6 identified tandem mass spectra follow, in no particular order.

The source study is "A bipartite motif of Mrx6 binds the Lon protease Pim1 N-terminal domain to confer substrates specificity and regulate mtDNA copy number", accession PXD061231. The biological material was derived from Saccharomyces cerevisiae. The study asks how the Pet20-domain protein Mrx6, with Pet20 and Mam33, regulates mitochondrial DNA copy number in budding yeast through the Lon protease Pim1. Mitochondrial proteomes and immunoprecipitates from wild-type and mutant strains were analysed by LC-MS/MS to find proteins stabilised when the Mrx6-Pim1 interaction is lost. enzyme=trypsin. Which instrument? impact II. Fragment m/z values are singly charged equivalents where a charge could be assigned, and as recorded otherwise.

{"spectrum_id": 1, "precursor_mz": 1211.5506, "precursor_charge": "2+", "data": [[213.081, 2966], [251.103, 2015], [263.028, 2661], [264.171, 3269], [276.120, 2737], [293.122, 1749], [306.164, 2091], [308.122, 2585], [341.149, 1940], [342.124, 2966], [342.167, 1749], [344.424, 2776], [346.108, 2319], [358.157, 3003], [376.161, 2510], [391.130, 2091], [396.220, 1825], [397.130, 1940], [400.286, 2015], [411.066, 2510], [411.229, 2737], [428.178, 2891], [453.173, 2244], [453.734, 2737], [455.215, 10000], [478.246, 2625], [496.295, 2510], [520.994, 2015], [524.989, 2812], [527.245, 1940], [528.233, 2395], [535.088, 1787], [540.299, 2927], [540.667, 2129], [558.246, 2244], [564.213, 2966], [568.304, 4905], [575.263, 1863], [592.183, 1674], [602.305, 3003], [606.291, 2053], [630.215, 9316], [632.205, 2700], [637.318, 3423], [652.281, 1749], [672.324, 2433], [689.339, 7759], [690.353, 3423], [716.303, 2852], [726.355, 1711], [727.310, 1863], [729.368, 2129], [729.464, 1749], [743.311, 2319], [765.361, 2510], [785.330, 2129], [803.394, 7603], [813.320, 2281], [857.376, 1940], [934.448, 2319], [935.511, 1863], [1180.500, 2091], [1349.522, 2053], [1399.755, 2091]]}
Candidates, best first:
  C[Carbamidomethyl]QPDELISLATEMMNPNETTK 0.90
Error: +0.2 ppm | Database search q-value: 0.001 | Neutral mass: 2421.087 Da | Residues the ladder does not order: C1-E5, I7-M13, P16-N17, E18-K21
What each peak is:
mz,ion
478.246,y4+
689.339,y6+
803.394,y7+
934.448,y8+
630.215,b5+
743.311,b6+
575.263,y5-NH3+
672.324,y6-NH3+
358.157,a3+
455.215,internal PDEL

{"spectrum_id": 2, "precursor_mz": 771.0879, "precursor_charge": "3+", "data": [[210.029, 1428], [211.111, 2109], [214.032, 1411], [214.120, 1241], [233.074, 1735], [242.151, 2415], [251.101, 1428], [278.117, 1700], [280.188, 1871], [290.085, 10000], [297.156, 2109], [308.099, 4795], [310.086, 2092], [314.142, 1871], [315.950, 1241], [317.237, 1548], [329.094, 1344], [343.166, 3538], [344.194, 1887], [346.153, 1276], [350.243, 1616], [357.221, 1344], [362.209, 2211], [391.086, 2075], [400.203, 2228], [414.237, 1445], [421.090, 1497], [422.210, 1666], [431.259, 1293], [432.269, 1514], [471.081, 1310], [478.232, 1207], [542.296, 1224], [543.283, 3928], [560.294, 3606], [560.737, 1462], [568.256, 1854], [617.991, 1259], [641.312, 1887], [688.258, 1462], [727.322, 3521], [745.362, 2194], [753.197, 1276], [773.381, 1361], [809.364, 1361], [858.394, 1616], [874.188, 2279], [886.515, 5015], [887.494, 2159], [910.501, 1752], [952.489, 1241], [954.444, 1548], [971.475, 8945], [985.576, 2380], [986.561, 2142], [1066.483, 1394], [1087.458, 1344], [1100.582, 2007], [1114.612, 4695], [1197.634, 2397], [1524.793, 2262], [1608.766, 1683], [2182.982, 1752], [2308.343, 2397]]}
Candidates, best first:
  LSLNDSNVQIIEVNLVENAVK 0.90
Error: -0.5 ppm | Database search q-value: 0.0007 | Neutral mass: 2310.242 Da | Residues the ladder does not order: L1-D5, S6-Q9, N14-V16, N18-K21
What each peak is:
mz,ion
431.259,y4+
560.294,y5+
886.515,y8+
985.576,y9+
1114.612,y10+
543.283,b5+
971.475,b9+
1197.634,b11+
414.237,y4-NH3+
542.296,y5-H2O+
727.322,b7-NH3+
954.444,b9-NH3+

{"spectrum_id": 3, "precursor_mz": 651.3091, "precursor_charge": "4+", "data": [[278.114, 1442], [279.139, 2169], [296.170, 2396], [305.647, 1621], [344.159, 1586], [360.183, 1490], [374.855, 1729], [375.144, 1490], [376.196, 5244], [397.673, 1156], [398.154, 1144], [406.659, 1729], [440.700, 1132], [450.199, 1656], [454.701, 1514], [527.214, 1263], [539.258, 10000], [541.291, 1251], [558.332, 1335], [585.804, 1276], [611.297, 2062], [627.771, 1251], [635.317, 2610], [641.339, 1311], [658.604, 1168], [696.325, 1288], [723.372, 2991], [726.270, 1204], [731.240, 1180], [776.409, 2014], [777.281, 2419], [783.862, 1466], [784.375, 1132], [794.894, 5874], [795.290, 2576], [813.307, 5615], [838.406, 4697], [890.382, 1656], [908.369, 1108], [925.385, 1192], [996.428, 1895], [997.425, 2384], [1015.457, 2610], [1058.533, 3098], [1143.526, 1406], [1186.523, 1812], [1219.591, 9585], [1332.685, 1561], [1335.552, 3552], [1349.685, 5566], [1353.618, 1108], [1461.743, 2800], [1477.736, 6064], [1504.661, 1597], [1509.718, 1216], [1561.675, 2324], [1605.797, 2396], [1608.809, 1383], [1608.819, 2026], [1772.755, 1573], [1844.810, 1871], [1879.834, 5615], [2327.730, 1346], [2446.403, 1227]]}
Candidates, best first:
  EGDSHAESLAQQGKQPTDLAYNSR 0.90
Error: +0.7 ppm | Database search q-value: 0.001 | Neutral mass: 2601.207 Da | Residues the ladder does not order: E1-E7, L9-A10, G13-Q15, P16-T17, N22-R24
What each peak is:
mz,ion
376.196,y3+
539.258,y4+
305.647,y5++
723.372,y6+
838.406,y7+
1349.685,y12+
1477.736,y13+
1605.797,y14+
726.270,b7+
813.307,b8+
997.425,b10+
783.862,b15++
1879.834,b18+
794.894,y14-NH3++
795.290,b8-H2O+
398.154,b8-H2O++
908.369,b9-H2O+
278.114,internal YN

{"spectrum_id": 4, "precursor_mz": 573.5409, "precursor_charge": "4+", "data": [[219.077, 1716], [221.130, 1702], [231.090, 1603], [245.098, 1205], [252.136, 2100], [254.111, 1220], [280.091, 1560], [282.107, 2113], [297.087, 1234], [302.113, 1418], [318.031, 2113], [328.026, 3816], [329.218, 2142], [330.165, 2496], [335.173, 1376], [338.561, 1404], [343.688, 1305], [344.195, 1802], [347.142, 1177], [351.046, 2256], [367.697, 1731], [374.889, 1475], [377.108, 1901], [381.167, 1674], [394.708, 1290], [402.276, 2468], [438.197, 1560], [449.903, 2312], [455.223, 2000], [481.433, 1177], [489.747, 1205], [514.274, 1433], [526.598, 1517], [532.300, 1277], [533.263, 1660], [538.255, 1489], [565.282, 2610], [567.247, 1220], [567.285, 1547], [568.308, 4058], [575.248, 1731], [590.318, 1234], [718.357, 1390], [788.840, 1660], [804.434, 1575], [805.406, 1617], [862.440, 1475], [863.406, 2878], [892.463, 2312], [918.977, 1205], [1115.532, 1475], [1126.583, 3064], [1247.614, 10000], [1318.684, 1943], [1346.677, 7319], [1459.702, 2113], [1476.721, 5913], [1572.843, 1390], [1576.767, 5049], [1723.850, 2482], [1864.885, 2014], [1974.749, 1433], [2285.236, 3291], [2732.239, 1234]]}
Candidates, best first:
  NPSGVLFTEVNAKEC[Carbamidomethyl]QDKVR 0.90
Error: -1.3 ppm | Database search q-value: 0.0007 | Neutral mass: 2290.134 Da | Residues the ladder does not order: N1-V5, T8-E9, A12-E14, C15-D17, K18-R20
What each peak is:
mz,ion
402.276,y3+
805.406,y6+
567.285,y9++
1247.614,y10+
1346.677,y11+
1576.767,y13+
1723.850,y14+
862.440,y14++
918.977,y15++
455.223,b5+
568.308,b6+
282.107,b3-NH3+
438.197,b5-NH3+
330.165,internal TEV

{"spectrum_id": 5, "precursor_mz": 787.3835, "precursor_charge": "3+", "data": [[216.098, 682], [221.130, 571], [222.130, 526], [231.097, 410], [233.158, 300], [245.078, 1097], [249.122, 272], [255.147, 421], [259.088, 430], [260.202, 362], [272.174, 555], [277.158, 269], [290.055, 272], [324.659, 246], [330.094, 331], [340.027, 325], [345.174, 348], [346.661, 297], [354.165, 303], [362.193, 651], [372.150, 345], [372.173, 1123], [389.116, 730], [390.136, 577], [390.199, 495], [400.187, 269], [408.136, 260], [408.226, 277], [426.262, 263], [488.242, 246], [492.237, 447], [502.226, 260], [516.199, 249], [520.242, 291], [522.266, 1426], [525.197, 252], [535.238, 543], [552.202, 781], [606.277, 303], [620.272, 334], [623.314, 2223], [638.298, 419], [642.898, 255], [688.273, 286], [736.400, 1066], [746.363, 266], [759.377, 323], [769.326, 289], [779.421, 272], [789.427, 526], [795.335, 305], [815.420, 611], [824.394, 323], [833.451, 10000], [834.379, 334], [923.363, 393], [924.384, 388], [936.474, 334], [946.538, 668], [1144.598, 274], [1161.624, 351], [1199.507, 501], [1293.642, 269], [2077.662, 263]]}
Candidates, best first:
  GSDEYIEELYSQLPLTSYPR 0.90
Error: +2.8 ppm | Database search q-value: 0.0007 | Neutral mass: 2359.129 Da | Residues the ladder does not order: G1-E8, L9-Y10, S11-Q12, S17-Y18, P19-R20
What each peak is:
mz,ion
272.174,y2+
522.266,y4+
623.314,y5+
736.400,y6+
833.451,y7+
946.538,y8+
1161.624,y10+
923.363,b8+
1199.507,b10+
255.147,y2-NH3+
408.226,y7-H2O++
1144.598,y10-NH3+
216.098,internal SQ
245.078,internal DE
535.238,internal EYIE

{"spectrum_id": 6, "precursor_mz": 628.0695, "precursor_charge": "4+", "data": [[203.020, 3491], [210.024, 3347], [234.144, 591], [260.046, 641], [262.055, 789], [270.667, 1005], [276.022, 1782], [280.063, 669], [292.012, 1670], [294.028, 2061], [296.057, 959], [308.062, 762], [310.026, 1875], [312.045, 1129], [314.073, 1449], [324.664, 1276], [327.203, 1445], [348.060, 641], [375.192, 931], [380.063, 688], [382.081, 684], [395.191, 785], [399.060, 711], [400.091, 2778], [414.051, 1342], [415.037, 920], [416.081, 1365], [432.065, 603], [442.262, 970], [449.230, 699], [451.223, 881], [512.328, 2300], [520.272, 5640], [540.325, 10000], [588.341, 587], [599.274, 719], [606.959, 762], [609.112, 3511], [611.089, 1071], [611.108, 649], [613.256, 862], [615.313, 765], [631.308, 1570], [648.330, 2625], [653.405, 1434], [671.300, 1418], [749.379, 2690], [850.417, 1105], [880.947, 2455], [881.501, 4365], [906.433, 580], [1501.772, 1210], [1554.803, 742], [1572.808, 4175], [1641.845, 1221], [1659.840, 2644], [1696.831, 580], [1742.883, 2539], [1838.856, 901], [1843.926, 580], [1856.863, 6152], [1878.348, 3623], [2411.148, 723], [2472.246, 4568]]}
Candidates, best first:
  RGINVLPSYRDETASTTQATNSK 0.90
Error: -3.2 ppm | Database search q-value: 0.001 | Neutral mass: 2508.249 Da | Residues the ladder does not order: R1-V5, P7-T13, T20-N21, S22-K23
What each peak is:
mz,ion
234.144,y2+
449.230,y4+
520.272,y5+
648.330,y6+
324.664,y6++
749.379,y7+
375.192,y7++
850.417,y8+
1856.863,y17+
540.325,b5+
270.667,b5++
653.405,b6+
327.203,b6++
1501.772,b13+
1572.808,b14+
1659.840,b15+
880.947,b16++
631.308,y6-NH3+
1838.856,y17-H2O+
1554.803,b14-H2O+
1641.845,b15-H2O+
1742.883,b16-H2O+
1843.926,b17-H2O+
512.328,a5+